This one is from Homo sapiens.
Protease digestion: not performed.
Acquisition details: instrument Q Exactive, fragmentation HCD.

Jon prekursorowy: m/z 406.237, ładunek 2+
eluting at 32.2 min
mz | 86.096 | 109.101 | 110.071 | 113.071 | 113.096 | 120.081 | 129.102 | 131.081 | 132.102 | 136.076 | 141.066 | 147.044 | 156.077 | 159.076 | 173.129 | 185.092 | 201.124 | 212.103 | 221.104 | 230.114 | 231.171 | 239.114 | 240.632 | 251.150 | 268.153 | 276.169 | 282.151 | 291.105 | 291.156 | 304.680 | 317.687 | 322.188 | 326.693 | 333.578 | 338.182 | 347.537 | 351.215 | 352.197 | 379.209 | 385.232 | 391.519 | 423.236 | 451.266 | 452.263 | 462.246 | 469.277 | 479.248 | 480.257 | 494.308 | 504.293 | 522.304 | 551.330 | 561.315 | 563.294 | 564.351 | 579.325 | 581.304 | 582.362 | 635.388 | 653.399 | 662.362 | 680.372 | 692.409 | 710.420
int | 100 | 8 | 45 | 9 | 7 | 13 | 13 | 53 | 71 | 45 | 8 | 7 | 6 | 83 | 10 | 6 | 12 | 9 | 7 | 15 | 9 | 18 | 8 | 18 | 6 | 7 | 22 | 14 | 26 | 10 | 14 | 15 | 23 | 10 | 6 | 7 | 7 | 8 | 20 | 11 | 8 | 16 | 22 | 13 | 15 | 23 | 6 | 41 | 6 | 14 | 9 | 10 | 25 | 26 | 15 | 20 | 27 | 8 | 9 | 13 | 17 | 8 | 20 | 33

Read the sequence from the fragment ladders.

The neutral mass is 810.459 Da for the 2+ precursor at m/z 406.237.

The y series goes from the C-terminus, and its starting value is water plus a proton (19.018):
y1 132.102: +113.084 = L/I
y2 231.171: +99.069 = V
y4 469.277: +238.106 = possibly H + T
y5 582.362: +113.085 = L/I
y6 653.399: +71.037 = A
y7 710.420: +57.021 = G
Intact peptide (MH+) less the final y ion: 101.05 = T

b ladder (N-terminus first), start = proton (1.007):
b2 159.076: +158.069 = possibly A + S, or G + T
b3 230.114: +71.038 = A
b5 480.257: +250.143 = possibly H + L/I
b6 581.304: +101.047 = T
b7 680.372: +99.068 = V
From the last b ion to the whole peptide (MH+ - H2O): 113.08 = L/I

Across the two ladders, b 480.257 to the complement of y 469.277: 137.06 = H

Spectrum assigned to TGAIHTVL (calc. 810.460 Da). Note that the steps do not separate L from I.

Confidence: almost certain, 99%
Peak labels:
ion	m/z
y(1) +L	132.102
y(2) +V	231.171
y(4) +HT	469.277
y(5) +I	582.362
y(6) +A	653.399
y(7) +G	710.420
b(2) +TG	159.076
b(3) +A	230.114
b(5) +IH	480.257
b(5)++	240.632
b(6) +T	581.304
b(6)++	291.156
b(7) +V	680.372
y(4)-H2O	451.266
y(5)-H2O	564.351
y(6)-H2O	635.388
y(7)-H2O	692.409
b(2)-H2O	141.066
b(3)-H2O	212.103
b(5)-H2O	462.246
b(6)-H2O	563.294
b(6)-H2O++	282.151
b(7)-H2O	662.362
a(2)	131.081
a(5)	452.263
TV-CO internal	173.129
TV internal	201.124
HT-H2O internal	221.104
HT internal	239.114
IH internal	251.150
AIH internal	322.188
HTV internal	338.182
IHT internal	352.197
GAIH internal	379.209
AIHT internal	423.236
imm L/I	86.096
imm H	110.071